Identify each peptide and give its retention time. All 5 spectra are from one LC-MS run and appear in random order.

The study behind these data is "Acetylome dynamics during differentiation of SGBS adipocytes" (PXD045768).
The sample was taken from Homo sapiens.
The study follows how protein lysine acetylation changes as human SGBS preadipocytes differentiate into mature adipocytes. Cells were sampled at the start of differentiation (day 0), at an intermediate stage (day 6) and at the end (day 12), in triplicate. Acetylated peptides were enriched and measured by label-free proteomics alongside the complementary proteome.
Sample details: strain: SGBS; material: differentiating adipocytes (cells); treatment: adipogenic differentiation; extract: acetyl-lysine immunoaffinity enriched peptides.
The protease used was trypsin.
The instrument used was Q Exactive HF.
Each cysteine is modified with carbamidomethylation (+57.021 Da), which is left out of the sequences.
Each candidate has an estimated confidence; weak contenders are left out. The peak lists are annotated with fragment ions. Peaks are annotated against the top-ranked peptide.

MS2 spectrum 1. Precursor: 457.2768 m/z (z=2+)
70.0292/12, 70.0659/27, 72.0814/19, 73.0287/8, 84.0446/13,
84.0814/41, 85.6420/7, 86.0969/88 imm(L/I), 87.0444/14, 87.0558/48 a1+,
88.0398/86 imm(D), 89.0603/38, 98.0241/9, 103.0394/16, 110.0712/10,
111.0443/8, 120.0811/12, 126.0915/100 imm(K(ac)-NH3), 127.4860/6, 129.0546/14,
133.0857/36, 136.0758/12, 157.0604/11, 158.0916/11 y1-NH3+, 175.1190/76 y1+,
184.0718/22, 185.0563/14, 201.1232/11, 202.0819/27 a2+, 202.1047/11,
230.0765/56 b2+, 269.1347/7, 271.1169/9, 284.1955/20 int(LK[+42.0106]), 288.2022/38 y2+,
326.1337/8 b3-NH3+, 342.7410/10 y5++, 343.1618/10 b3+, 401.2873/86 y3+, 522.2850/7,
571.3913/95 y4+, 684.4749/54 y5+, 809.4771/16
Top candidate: NDLK[+42.0106]LLR - near certain
RT: 47.6 min

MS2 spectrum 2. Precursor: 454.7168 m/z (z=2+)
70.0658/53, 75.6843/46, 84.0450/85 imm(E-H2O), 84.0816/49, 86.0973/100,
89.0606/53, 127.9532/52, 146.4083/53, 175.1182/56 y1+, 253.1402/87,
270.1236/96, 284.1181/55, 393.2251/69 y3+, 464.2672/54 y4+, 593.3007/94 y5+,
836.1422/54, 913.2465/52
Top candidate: EWEAFAR - near certain
RT: 45.5 min

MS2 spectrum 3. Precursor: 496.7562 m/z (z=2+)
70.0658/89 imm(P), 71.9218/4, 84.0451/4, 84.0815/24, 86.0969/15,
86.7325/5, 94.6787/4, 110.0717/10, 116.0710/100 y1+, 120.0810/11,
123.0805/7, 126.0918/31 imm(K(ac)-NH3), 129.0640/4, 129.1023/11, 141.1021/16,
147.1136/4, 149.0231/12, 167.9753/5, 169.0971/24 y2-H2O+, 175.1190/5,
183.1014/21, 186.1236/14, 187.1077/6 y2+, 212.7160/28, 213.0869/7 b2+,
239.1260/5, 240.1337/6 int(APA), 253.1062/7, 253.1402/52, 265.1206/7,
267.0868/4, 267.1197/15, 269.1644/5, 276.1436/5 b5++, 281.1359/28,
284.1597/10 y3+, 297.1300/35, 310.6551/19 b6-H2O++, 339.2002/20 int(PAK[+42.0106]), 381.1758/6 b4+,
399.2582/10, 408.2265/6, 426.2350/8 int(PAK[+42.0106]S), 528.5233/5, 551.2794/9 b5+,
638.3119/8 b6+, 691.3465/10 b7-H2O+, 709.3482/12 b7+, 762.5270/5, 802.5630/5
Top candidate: PDPAK[+42.0106]SAPAP - near certain
RT: 36.0 min

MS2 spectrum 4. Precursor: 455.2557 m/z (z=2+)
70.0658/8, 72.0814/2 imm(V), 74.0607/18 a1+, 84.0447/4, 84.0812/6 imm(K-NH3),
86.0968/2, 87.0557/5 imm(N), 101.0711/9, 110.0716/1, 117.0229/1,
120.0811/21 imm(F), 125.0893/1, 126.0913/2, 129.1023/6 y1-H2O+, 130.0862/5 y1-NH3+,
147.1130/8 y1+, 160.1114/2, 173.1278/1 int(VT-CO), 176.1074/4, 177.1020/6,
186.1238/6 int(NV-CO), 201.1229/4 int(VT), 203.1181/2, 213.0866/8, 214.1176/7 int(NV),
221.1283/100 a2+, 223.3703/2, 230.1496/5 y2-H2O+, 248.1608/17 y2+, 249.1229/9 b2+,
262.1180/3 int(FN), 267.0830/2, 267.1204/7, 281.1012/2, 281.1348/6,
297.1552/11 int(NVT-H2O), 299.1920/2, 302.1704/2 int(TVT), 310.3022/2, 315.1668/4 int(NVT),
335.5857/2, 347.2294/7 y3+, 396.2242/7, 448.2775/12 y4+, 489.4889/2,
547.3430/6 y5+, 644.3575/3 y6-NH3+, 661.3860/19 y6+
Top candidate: TFNVTVTK - near certain
RT: 32.9 min

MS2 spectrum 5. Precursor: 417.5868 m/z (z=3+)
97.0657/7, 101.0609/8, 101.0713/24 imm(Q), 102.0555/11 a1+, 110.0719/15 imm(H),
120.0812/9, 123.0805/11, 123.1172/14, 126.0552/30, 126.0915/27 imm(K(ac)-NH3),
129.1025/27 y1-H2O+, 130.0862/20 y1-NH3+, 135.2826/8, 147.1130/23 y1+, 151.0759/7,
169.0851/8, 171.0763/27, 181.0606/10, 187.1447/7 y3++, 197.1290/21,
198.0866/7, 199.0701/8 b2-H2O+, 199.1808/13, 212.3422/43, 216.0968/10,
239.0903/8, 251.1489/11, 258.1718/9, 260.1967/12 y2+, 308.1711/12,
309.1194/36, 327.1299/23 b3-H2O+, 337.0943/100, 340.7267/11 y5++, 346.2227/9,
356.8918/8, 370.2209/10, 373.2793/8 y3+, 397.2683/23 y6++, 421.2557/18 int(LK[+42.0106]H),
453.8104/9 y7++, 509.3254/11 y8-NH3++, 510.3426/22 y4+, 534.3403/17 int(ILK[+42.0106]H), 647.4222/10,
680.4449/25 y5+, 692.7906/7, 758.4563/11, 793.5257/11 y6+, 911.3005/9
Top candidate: ESQILK[+42.0106]HLLK - near certain
RT: 54.1 min